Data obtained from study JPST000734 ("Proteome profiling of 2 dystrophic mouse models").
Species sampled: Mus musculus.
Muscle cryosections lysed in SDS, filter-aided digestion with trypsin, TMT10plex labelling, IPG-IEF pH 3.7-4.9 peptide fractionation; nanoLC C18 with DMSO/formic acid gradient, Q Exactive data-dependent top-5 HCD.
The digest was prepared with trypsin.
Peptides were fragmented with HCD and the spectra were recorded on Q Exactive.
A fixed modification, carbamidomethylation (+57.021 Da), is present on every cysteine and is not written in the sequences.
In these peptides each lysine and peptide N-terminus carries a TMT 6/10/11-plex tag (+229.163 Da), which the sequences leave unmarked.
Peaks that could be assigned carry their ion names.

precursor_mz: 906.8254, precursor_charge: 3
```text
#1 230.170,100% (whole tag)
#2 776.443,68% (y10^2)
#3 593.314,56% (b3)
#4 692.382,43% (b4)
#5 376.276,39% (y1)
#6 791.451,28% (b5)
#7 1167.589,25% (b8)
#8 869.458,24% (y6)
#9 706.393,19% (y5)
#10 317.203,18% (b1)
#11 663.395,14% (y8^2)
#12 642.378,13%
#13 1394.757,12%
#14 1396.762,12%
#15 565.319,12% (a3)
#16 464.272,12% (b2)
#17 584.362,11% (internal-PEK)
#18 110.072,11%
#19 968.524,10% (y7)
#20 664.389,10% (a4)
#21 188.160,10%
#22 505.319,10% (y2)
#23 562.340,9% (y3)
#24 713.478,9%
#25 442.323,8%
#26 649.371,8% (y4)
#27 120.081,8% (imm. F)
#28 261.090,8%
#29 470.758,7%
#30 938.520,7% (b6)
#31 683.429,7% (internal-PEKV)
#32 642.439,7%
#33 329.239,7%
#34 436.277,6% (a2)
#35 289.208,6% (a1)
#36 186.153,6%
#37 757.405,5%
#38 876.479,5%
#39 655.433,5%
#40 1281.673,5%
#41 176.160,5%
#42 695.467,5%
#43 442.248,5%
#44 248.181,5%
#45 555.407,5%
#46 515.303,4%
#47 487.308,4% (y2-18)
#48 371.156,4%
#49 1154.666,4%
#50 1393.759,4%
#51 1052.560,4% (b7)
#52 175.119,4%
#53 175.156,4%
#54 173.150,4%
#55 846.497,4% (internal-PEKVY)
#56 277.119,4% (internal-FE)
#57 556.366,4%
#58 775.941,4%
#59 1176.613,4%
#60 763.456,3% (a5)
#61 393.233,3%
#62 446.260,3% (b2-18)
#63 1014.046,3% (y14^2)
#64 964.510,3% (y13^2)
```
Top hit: SFEVVFNDPEKVYGSGEK, probability 0.99
Modifications: only the fixed ones; Elemental formula: C116[13C]12H195N24[15N]3O37; Matched intensity: 74%; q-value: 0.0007